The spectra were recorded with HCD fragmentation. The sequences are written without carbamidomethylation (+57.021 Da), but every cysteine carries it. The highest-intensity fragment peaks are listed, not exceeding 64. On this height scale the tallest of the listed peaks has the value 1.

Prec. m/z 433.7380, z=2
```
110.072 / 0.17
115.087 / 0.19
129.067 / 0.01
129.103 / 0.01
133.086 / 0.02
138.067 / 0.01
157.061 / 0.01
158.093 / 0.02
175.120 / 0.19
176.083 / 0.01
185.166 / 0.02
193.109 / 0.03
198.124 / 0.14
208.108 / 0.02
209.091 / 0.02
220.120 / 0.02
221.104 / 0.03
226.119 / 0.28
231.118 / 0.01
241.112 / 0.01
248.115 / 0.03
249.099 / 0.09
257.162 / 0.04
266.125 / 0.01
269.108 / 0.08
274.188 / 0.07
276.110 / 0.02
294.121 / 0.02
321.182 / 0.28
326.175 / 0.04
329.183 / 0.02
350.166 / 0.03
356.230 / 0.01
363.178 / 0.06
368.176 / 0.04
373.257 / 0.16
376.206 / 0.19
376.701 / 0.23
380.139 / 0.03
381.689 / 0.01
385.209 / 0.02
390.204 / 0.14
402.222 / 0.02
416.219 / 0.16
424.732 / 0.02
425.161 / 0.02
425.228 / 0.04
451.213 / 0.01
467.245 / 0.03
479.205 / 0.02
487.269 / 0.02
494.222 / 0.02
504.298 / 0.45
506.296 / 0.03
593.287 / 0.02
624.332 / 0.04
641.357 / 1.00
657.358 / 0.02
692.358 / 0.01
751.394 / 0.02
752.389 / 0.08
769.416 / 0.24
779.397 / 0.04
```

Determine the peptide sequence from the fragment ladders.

Taking the precursor at m/z 433.7380 with its charge of 2+, we get a neutral mass of 865.461 Da.

In the y series, reading runs from the C-terminus and begins at water plus a proton (19.018):
y1 175.120: +156.102 = R
y2 274.188: +99.068 = V
y3 373.257: +99.069 = V
y4 504.298: +131.041 = M
y5 641.357: +137.059 = H
y6 769.416: +128.059 = Q
From the end of the y ladder to the whole peptide (MH+): 97.05 = P

b ladder as read from the N-terminus, with a proton (1.007) as the base:
b2 226.119: +225.112 = a gap (could be P + Q, in either order)
b3 363.178: +137.059 = H
b4 494.222: +131.044 = M
b5 593.287: +99.065 = V
b6 692.358: +99.071 = V
Spacing between the final b ion and MH+ minus water: 156.10 = R

The peptide comes out as PQHMVVR, calculated mass 865.459 Da.

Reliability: 99%
Assigned peaks: 110.072 = imm. H, 158.093 = y1-NH3, 175.120 = y1, 198.124 = a2, 208.108 = b2-H2O, 209.091 = b2-NH3, 226.119 = b2, 231.118 = internal-MV, 241.112 = internal-HM-CO, 257.162 = y2-NH3, 266.125 = internal-QH, 269.108 = internal-HM, 274.188 = y2, 321.182 = y5++, 356.230 = y3-NH3, 363.178 = b3, 368.176 = internal-HMV, 373.257 = y3, 376.701 = y6-NH3++, 385.209 = y6++, 424.732 = parent-H2O++, 425.228 = parent-NH3++, 467.245 = internal-HMVV, 487.269 = y4-NH3, 494.222 = b4, 504.298 = y4, 593.287 = b5, 624.332 = y5-NH3, 641.357 = y5, 692.358 = b6, 752.389 = y6-NH3, 769.416 = y6